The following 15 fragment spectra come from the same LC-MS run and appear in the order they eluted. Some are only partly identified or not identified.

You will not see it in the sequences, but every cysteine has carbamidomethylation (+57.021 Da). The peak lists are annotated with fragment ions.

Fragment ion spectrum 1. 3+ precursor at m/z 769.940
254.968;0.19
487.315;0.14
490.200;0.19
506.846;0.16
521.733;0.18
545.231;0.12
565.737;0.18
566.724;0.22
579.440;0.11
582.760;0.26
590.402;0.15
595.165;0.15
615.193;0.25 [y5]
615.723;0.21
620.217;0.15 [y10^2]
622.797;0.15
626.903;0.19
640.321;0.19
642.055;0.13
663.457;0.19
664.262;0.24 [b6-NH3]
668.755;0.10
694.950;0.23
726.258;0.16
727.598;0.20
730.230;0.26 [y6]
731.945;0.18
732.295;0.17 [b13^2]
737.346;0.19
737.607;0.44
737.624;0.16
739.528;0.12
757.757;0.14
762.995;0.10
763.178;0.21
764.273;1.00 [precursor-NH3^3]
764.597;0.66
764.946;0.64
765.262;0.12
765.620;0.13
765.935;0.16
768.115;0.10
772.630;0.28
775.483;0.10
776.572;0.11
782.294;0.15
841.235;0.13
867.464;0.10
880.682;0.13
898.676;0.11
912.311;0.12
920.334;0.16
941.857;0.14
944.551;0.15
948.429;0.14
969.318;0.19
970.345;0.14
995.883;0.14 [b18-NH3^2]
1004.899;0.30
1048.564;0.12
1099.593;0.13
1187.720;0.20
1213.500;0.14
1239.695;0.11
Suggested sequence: EDKNGHDGDTHQEDDGEKS[Phospho]D - 0.60; something else - 0.40

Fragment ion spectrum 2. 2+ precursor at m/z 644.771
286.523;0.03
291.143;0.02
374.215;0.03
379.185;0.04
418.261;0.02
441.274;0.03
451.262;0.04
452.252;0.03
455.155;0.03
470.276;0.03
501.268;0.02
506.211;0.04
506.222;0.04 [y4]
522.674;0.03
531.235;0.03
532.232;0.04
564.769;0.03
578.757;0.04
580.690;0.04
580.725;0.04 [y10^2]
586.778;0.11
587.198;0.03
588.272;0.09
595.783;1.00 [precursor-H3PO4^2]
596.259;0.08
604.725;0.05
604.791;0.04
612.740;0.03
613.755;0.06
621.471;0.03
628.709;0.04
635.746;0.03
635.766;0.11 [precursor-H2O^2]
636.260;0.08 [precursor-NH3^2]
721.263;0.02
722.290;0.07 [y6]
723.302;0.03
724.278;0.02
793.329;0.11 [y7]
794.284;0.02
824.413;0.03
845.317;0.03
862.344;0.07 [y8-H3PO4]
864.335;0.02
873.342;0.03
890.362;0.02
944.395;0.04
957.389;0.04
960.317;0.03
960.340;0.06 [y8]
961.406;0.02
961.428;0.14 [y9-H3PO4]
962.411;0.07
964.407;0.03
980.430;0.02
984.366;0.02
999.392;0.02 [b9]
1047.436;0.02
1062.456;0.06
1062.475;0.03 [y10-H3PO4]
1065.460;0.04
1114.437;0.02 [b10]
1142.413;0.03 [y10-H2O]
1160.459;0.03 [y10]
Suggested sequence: KTVS[Phospho]ASESEDR - 0.99

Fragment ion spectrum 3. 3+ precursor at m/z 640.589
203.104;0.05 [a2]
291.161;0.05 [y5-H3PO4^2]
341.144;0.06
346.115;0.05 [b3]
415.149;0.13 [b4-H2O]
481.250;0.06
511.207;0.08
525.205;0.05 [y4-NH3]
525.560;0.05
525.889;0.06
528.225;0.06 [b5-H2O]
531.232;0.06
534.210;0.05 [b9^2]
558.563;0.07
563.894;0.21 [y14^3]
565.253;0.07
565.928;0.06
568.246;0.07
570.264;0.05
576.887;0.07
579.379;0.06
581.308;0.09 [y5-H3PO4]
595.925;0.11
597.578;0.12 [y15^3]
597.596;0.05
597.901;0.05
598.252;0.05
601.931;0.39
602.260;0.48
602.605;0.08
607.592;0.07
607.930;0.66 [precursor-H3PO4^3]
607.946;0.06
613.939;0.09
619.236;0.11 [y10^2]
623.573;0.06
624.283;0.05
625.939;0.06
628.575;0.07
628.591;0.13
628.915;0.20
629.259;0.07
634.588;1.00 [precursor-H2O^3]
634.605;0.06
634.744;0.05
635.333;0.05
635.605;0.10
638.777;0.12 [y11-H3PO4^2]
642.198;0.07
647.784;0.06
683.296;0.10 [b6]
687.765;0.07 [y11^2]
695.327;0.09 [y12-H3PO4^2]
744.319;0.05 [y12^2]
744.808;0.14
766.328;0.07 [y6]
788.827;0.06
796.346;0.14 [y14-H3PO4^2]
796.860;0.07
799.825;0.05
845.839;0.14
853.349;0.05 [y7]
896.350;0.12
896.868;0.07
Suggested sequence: ETDSIHSCHSSHS[Phospho]LSR - 0.55; ETDSIHSCHSSHSLS[Phospho]R - 0.20; ETDSIHSCHSS[Phospho]HSLSR - 0.10; something else - 0.15

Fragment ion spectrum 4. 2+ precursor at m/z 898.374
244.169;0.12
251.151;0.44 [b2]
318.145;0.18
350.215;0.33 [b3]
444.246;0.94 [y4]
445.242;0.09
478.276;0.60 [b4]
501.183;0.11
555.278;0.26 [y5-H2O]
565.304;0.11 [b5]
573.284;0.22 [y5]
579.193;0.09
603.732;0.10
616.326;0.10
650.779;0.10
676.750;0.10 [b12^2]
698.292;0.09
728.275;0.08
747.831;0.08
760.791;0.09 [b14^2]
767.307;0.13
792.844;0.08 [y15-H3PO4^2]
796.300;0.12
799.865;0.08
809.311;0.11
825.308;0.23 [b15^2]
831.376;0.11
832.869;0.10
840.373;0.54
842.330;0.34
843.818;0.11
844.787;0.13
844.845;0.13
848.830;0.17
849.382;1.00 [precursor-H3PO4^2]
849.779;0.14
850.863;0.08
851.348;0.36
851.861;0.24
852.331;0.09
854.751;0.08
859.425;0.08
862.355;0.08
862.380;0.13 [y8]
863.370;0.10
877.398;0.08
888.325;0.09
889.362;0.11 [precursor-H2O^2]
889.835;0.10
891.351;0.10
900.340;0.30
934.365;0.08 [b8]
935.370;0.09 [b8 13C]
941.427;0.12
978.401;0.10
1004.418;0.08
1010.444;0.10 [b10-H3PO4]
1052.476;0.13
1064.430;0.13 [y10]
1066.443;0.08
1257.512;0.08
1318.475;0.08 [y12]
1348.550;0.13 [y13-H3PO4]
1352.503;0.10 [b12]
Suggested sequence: IHVQSS[Phospho]SDSSDEPAEK - 0.90; IHVQS[Phospho]SSDSSDEPAEK - 0.05

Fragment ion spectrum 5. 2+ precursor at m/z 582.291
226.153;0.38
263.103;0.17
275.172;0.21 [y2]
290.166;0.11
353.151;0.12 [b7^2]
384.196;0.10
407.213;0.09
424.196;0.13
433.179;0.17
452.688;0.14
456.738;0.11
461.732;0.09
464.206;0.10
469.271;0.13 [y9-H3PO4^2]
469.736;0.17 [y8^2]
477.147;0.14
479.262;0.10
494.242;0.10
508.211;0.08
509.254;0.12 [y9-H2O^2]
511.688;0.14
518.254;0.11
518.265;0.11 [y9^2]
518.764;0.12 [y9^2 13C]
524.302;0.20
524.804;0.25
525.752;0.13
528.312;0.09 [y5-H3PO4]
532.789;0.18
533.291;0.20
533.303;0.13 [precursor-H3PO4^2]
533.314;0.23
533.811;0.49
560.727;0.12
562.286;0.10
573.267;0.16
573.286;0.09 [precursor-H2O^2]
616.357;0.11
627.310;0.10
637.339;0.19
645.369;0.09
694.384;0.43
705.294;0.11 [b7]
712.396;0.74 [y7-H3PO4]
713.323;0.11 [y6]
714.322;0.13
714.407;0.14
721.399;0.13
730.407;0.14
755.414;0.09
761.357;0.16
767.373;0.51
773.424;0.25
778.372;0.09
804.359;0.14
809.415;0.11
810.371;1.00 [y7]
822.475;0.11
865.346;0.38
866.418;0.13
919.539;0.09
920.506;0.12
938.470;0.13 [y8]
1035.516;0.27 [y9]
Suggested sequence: GAPKPSS[Phospho]LAQK - 0.80; GAPKPS[Phospho]SLAQK - 0.20

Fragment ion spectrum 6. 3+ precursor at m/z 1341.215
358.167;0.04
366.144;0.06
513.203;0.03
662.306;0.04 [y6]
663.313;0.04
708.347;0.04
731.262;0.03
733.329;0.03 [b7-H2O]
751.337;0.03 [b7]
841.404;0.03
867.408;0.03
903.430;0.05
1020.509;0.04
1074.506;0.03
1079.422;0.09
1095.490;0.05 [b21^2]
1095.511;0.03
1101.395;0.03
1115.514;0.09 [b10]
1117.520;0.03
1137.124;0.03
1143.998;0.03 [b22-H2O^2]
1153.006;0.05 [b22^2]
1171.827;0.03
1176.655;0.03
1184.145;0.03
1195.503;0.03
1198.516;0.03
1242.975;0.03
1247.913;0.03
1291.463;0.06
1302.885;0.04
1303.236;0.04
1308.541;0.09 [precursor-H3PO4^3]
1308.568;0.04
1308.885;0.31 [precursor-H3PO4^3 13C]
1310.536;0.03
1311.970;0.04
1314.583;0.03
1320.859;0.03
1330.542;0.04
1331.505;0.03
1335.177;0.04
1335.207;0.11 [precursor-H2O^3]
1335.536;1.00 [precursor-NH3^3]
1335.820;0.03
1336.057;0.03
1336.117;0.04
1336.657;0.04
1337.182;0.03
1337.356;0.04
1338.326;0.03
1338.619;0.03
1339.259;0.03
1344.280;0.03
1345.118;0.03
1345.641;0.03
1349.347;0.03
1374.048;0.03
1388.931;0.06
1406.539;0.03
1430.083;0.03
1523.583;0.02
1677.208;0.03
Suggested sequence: QGEDLAHVQHPTGAGPHAQEEDS[Phospho]QEEEEEDEEAASR - 0.50; QGEDLAHVQHPTGAGPHAQEEDSQEEEEEDEEAAS[Phospho]R - 0.05; QGEDLAHVQHPT[Phospho]GAGPHAQEEDSQEEEEEDEEAASR - 0.05; something else - 0.40

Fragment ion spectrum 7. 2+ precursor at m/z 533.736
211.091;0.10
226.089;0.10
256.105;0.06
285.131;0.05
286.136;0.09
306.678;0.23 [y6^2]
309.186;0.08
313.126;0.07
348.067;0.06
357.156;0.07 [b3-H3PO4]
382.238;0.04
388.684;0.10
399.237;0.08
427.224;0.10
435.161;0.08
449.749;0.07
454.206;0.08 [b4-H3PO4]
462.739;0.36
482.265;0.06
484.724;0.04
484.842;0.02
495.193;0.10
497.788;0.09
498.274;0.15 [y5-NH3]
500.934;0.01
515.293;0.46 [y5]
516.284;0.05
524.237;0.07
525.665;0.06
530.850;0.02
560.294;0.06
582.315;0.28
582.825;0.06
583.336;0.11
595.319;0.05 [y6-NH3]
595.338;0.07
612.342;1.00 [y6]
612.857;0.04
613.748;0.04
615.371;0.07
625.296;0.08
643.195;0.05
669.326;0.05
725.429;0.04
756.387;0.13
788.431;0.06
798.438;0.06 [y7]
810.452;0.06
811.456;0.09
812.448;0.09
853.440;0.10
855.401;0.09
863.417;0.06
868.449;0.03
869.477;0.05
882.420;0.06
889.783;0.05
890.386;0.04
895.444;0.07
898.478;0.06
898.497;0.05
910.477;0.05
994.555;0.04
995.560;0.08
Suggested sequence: TS[Phospho]WPPATAR - 0.45; T[Phospho]SWPPATAR - 0.40

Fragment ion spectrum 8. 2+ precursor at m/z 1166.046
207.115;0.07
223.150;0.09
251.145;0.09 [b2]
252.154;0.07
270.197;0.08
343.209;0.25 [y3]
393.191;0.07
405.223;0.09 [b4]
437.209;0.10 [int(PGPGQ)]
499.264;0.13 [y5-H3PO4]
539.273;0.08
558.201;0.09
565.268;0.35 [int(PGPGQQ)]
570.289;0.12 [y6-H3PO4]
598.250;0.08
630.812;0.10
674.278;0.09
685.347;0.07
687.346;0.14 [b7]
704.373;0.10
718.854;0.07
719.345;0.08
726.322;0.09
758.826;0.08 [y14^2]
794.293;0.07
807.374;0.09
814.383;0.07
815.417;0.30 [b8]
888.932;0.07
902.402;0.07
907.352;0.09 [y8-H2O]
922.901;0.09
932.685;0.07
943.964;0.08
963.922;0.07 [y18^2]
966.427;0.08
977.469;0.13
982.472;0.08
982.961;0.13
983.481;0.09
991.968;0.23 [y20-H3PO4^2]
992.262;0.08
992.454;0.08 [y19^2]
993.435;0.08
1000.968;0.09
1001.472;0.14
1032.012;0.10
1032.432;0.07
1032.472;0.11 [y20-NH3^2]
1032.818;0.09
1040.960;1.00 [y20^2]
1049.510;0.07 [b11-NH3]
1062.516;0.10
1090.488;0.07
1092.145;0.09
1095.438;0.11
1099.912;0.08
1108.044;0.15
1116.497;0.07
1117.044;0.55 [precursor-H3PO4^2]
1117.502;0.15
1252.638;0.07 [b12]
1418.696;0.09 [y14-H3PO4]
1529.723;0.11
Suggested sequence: HLPGPGQQPGPWGPEQASS[Phospho]PAR - 0.80; HLPGPGQQPGPWGPEQAS[Phospho]SPAR - 0.10

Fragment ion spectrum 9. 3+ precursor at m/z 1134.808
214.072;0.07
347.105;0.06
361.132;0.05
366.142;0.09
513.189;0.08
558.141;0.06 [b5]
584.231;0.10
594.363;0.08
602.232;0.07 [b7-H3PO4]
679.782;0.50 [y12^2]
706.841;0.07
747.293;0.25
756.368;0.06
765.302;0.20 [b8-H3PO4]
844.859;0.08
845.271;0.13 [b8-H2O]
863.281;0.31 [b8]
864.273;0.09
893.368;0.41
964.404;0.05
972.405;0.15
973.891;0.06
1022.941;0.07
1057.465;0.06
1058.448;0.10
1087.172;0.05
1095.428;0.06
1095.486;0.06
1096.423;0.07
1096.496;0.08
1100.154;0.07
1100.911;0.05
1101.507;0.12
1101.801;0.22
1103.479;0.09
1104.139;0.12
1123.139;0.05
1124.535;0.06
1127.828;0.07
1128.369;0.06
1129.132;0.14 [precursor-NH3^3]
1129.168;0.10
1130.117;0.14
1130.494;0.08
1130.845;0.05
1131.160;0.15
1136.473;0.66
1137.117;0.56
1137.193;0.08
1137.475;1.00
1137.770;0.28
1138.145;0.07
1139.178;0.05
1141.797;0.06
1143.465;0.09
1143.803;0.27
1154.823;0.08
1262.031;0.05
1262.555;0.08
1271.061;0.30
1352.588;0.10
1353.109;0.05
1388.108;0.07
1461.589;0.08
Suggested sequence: S[Phospho]SSDTAAYPAGTTAVGTPGNGTPCSQDTSFSSSR - 0.30; SSS[Phospho]DTAAYPAGTTAVGTPGNGTPCSQDTSFSSSR - 0.15; SS[Phospho]SDTAAYPAGTTAVGTPGNGTPCSQDTSFSSSR - 0.10; SSSDT[Phospho]AAYPAGTTAVGTPGNGTPCSQDTSFSSSR - 0.05; something else - 0.40

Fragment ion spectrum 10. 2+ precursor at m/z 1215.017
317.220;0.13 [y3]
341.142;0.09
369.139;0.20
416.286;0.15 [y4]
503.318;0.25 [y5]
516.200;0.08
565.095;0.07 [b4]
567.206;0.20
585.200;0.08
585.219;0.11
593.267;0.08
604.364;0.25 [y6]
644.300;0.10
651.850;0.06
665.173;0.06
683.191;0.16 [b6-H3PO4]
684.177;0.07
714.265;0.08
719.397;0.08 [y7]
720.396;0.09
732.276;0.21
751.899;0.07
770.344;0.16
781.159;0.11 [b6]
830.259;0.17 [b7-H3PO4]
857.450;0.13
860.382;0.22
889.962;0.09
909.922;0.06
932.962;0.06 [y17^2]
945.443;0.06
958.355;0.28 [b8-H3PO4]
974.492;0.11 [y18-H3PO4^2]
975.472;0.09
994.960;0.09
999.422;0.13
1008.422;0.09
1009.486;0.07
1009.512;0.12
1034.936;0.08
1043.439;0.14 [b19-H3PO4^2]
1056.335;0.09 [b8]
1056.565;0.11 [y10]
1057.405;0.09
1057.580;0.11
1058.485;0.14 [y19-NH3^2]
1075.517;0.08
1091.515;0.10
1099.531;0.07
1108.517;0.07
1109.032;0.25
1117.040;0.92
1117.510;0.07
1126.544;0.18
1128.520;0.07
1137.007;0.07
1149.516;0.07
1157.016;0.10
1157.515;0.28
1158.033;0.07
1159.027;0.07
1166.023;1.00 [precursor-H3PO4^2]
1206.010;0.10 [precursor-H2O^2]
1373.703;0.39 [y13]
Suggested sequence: S[Phospho]EST[Phospho]SEFKPGYSLHDTSVAVK - 0.55; S[Phospho]ESTS[Phospho]EFKPGYSLHDTSVAVK - 0.15; S[Phospho]ES[Phospho]TSEFKPGYSLHDTSVAVK - 0.15; SES[Phospho]T[Phospho]SEFKPGYSLHDTSVAVK - 0.10

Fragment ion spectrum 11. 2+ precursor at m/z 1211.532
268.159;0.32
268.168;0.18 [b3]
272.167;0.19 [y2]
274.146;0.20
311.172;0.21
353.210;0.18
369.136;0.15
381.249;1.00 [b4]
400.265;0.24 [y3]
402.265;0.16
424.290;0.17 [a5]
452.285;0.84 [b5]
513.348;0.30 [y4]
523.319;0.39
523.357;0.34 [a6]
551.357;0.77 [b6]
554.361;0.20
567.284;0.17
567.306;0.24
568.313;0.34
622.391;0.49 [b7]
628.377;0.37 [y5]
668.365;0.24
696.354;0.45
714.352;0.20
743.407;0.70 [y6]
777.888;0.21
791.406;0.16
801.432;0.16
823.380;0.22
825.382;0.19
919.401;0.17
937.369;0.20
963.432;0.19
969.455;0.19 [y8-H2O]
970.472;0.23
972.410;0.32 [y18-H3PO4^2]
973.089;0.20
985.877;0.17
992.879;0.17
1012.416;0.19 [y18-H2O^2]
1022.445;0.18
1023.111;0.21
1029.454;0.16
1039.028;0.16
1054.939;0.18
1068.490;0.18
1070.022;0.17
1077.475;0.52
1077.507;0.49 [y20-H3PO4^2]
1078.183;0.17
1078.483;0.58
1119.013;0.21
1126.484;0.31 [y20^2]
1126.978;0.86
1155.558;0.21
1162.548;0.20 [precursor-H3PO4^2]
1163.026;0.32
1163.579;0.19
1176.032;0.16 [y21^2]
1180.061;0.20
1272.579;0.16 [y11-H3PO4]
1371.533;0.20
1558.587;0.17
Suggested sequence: AVPIAVADEGESES[Phospho]EDDDLKPR - 0.85; AVPIAVADEGES[Phospho]ESEDDDLKPR - 0.10

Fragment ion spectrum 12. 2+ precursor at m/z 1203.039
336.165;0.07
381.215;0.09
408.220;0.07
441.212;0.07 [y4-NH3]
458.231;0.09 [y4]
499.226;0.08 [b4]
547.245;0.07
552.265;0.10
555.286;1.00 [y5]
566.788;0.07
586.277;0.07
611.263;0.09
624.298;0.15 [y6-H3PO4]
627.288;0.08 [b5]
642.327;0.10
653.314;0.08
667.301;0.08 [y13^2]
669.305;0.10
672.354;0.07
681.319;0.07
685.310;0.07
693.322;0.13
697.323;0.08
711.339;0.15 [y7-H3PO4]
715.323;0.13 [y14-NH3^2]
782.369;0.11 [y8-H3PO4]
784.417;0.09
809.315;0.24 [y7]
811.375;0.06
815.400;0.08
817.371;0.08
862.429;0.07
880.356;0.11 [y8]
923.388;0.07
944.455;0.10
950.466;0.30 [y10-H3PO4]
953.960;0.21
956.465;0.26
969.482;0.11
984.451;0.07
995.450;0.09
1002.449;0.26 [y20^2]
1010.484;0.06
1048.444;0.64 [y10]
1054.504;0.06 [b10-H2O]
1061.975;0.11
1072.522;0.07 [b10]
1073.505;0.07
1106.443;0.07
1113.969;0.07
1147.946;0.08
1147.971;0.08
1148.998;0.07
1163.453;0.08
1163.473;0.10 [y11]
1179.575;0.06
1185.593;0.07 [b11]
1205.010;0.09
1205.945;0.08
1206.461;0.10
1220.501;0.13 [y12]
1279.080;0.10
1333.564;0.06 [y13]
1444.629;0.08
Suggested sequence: LCQPQSTGSLLGDPAASS[Phospho]PPGER - 0.85; LCQPQSTGSLLGDPAAS[Phospho]SPPGER - 0.15

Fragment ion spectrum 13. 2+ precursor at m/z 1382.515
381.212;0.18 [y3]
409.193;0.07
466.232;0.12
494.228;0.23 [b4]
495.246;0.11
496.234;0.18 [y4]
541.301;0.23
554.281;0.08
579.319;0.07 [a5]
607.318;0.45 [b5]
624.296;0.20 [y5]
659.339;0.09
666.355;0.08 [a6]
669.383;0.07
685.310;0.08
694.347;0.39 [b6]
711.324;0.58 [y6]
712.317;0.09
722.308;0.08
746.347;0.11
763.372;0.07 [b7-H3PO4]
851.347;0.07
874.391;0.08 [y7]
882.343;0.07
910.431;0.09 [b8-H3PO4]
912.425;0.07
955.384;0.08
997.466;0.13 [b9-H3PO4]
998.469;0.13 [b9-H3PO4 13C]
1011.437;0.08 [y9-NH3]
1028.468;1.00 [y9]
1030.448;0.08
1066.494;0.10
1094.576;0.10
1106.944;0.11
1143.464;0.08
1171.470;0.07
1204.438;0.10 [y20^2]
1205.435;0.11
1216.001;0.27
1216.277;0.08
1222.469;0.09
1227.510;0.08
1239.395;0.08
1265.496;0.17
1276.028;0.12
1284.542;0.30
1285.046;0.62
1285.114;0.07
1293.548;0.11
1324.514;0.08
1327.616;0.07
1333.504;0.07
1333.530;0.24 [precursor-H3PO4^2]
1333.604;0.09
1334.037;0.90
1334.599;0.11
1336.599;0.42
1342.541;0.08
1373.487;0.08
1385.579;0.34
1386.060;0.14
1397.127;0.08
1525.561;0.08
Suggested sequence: NLEHLSS[Phospho]FSS[Phospho]DEDDPGYSQDAYK - 0.65; NLEHLSSFS[Phospho]S[Phospho]DEDDPGYSQDAYK - 0.25; NLEHLS[Phospho]SFSS[Phospho]DEDDPGYSQDAYK - 0.05

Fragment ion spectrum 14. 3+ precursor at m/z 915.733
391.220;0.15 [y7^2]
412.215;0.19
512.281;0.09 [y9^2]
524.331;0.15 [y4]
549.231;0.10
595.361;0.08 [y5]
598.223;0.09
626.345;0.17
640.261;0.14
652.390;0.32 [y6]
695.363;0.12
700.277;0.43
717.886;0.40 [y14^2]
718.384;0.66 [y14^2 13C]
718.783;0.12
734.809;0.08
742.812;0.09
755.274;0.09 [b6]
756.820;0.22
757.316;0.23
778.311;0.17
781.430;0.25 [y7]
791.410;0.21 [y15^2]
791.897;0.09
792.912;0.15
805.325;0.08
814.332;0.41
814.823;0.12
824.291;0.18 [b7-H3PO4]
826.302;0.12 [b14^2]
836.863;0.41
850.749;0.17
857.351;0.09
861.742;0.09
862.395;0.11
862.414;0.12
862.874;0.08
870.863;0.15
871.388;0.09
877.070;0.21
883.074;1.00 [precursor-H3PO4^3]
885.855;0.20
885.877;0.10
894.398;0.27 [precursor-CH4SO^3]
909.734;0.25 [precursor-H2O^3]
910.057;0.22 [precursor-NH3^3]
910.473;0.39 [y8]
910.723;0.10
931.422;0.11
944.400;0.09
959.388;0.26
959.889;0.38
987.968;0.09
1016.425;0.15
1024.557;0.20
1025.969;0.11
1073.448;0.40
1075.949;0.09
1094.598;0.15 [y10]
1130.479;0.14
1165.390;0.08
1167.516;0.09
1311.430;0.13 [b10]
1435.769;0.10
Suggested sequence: RQES[Phospho]SSS[Phospho]LEM[Oxidation]PSGVALEEGAHVLR - 0.35; RQESS[Phospho]SS[Phospho]LEM[Oxidation]PSGVALEEGAHVLR - 0.20; RQESSS[Phospho]S[Phospho]LEM[Oxidation]PSGVALEEGAHVLR - 0.15; RQES[Phospho]SS[Phospho]SLEM[Oxidation]PSGVALEEGAHVLR - 0.05; something else - 0.25

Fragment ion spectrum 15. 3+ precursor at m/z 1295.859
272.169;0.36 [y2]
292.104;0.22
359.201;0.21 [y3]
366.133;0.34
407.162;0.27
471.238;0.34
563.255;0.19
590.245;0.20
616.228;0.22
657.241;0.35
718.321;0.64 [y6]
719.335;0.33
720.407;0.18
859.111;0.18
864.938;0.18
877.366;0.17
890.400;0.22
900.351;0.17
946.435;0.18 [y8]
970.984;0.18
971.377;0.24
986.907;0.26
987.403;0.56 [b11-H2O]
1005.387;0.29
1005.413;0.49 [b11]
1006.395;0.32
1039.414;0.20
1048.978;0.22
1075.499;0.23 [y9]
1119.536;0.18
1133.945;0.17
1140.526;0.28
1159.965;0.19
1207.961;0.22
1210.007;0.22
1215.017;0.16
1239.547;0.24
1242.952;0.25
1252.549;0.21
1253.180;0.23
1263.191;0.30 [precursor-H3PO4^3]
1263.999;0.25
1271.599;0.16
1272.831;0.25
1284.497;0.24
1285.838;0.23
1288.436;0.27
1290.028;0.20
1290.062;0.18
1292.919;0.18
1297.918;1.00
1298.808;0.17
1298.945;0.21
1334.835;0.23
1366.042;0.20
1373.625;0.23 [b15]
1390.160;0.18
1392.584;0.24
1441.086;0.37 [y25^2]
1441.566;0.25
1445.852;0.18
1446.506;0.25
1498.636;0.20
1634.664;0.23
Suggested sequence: ASNVSSDGGTEPSALVDDNGSEEDFS[Phospho]YEDLCQASPR - 0.45; ASNVSSDGGTEPSALVDDNGSEEDFSY[Phospho]EDLCQASPR - 0.05; ASNVSSDGGTEPSALVDDNGS[Phospho]EEDFSYEDLCQASPR - 0.05; something else - 0.45

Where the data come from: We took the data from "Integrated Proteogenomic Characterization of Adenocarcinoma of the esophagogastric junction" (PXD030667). Organism of origin: Homo sapiens. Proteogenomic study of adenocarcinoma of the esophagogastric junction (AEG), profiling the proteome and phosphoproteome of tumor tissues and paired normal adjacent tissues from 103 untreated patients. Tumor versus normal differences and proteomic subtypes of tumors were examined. The proteins underwent trypsin digestion. Spectra from autoflex.